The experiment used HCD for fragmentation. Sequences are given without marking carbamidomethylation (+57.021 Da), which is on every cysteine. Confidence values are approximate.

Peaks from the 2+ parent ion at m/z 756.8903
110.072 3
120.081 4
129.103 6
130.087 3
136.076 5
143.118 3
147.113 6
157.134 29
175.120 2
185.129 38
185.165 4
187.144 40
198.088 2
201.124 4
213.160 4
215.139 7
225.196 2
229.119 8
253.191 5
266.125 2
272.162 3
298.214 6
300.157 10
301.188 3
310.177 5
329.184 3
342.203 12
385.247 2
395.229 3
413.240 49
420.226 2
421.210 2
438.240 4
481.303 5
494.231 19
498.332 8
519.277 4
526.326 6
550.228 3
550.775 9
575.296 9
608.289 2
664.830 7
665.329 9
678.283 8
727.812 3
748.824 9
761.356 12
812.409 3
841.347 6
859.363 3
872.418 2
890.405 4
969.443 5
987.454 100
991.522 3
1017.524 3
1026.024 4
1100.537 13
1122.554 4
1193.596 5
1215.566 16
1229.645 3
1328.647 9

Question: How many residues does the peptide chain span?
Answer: Residues: 13.

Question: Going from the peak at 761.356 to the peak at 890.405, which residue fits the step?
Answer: Here the gap is 129.049, a match for glutamate (E) with its residue mass of 129.043.

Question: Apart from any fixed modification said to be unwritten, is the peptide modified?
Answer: None.

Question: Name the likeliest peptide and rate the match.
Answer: AILDLPEGEHQYK - very high, 99%

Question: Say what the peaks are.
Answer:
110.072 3 immonium H
120.081 4 none
129.103 6 y1-18
130.087 3 y1-17
136.076 5 immonium Y
143.118 3 none
147.113 6 y1
157.134 29 a2
175.120 2 none
185.129 38 b2
185.165 4 none
187.144 40 none
198.088 2 none
201.124 4 LD-28 internal
213.160 4 none
215.139 7 none
225.196 2 none
229.119 8 LD internal
253.191 5 none
266.125 2 HQ internal
272.162 3 none
298.214 6 b3
300.157 10 none
301.188 3 none
310.177 5 y2
329.184 3 none
342.203 12 ILD internal
385.247 2 a4
395.229 3 b4-18
413.240 49 b4
420.226 2 y3-18
421.210 2 y3-17
438.240 4 y3
481.303 5 none
494.231 19 y8^2
498.332 8 a5
519.277 4 none
526.326 6 b5
550.228 3 PEGEH internal
550.775 9 y9^2
575.296 9 y4
608.289 2 y10^2
664.830 7 y11^2
665.329 9 y11^2 M+1
678.283 8 PEGEHQ internal
727.812 3 none
748.824 9 none
761.356 12 y6
812.409 3 none
841.347 6 none
859.363 3 none
872.418 2 none
890.405 4 y7
969.443 5 y8-18
987.454 100 y8
991.522 3 none
1017.524 3 none
1026.024 4 none
1100.537 13 y9
1122.554 4 none
1193.596 5 none
1215.566 16 y10
1229.645 3 none
1328.647 9 y11

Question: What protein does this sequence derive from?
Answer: 5'-AMP-activated protein kinase subunit beta-1 (PRKAB1, Q9Y478), residues 114 to 126; it is shared, with other genes numbering 1.

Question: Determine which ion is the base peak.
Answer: The peak at m/z 987.454 belongs to y8, i.e. the last 8 residues (PEGEHQYK), charge 1+.

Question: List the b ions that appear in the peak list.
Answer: b2, b3, b4 and b5.

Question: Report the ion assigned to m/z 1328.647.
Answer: The identity of the m/z 1328.647 peak is y11: the last 11 residues (LDLPEGEHQYK), charge 1+.